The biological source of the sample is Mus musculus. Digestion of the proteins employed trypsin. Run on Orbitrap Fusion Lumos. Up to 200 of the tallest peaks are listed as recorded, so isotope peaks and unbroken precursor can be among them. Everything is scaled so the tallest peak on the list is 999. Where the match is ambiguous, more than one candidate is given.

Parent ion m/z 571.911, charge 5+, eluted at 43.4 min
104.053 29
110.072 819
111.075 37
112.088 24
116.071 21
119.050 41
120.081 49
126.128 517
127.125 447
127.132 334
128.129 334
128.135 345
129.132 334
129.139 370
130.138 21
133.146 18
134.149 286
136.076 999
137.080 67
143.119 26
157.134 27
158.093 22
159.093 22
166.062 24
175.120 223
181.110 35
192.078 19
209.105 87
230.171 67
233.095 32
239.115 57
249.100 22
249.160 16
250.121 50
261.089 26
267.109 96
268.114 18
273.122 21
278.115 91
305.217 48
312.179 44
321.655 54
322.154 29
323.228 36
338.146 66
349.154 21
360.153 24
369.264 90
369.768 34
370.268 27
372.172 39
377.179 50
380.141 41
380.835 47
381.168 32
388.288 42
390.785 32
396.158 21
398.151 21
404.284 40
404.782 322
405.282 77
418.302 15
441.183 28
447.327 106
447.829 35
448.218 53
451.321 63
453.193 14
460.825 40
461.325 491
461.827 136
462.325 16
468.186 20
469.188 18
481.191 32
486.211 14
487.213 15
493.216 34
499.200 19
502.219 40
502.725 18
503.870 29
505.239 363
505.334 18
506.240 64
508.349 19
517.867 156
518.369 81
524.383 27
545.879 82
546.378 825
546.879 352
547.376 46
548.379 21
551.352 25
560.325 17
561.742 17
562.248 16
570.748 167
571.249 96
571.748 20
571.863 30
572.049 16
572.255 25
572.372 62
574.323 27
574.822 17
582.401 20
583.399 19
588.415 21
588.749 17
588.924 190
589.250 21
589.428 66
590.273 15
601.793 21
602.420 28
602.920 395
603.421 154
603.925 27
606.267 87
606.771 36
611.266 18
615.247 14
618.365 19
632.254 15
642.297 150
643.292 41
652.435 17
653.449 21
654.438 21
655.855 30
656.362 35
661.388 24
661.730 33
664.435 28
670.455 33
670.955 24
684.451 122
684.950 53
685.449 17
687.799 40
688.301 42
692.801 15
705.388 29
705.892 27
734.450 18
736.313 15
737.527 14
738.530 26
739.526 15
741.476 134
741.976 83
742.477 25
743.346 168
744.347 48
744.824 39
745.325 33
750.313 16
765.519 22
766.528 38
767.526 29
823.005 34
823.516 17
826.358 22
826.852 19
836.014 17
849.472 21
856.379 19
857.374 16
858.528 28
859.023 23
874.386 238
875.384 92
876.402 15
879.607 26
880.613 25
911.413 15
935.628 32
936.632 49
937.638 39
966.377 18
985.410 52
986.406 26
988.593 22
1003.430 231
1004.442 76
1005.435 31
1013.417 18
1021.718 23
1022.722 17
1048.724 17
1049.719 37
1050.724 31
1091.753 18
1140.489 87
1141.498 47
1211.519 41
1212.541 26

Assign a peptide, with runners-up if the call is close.
[+304.2071]-K[+304.2071]AIIGLYNYAHEMTHGASDR - firm, 99%

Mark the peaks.
175.120 = y1, 377.179 = y3, 448.218 = y4, 505.239 = y5, 642.297 = y6, 321.655 = y6^2, 743.346 = y7, 874.386 = y8, 1003.430 = y9, 502.219 = y9^2, 1140.489 = y10, 380.835 = y10^3, 1211.519 = y11, 606.267 = y11^2, 687.799 = y12^2, 744.824 = y13^2, 826.358 = y14^2, 911.413 = y16^2, 737.527 = b1, 369.264 = b1^2, 404.782 = b2^2, 461.325 = b3^2, 517.867 = b4^2, 1091.753 = b5, 546.378 = b5^2, 602.920 = b6^2, 684.451 = b7^2, 741.476 = b8^2, 823.005 = b9^2, 858.528 = b10^2, 661.388 = b12^3, 158.093 = y1-NH3, 273.122 = y2-NH3, 360.153 = y3-NH3, 856.379 = y8-H2O, 493.216 = y9-H2O^2, 561.742 = y10-H2O^2, 736.313 = y13-NH3^2, 181.110 = internal AH-CO, 209.105 = internal AH, 233.095 = internal MT, 239.115 = internal TH, 249.100 = internal HE-H2O, 250.121 = internal YN-CO, 261.089 = internal EM, 267.109 = internal HE, 278.115 = internal YN, 338.146 = internal AHE, 349.154 = internal NYA, 380.141 = internal HEM-H2O, 398.151 = internal HEM, 469.188 = internal AHEM, 486.211 = internal NYAH, 499.200 = internal HEMT, 104.053 = imm M, 110.072 = imm H, 112.088 = imm R-NH3, 136.076 = imm Y, 305.217 = tag ion, 126.128 = reporter, 127.125 = reporter, 127.132 = reporter, 128.129 = reporter, 128.135 = reporter, 129.132 = reporter, 129.139 = reporter, 130.138 = reporter, 133.146 = reporter, 134.149 = reporter, 111.075 = imm H isotope, 137.080 = imm Y isotope, 268.114 = internal HE isotope, 322.154 = y6^2 isotope, 369.768 = b1^2 isotope, 370.268 = b1^2 2nd isotope, 381.168 = y10^3 isotope, 405.282 = b2^2 isotope, 461.827 = b3^2 isotope, 462.325 = b3^2 2nd isotope, 502.725 = y9^2 isotope, 506.240 = y5 isotope, 518.369 = b4^2 isotope, 546.879 = b5^2 isotope, 547.376 = b5^2 2nd isotope, 562.248 = y10-H2O^2 isotope, 603.421 = b6^2 isotope, 603.925 = b6^2 2nd isotope, 606.771 = y11^2 isotope, 684.950 = b7^2 isotope, 685.449 = b7^2 2nd isotope, 688.301 = y12^2 isotope, 741.976 = b8^2 isotope, 742.477 = b8^2 2nd isotope, 744.347 = y7 isotope, 745.325 = y13^2 isotope, 859.023 = b10^2 isotope, 875.384 = y8 isotope, 1004.442 = y9 isotope, 1141.498 = y10 isotope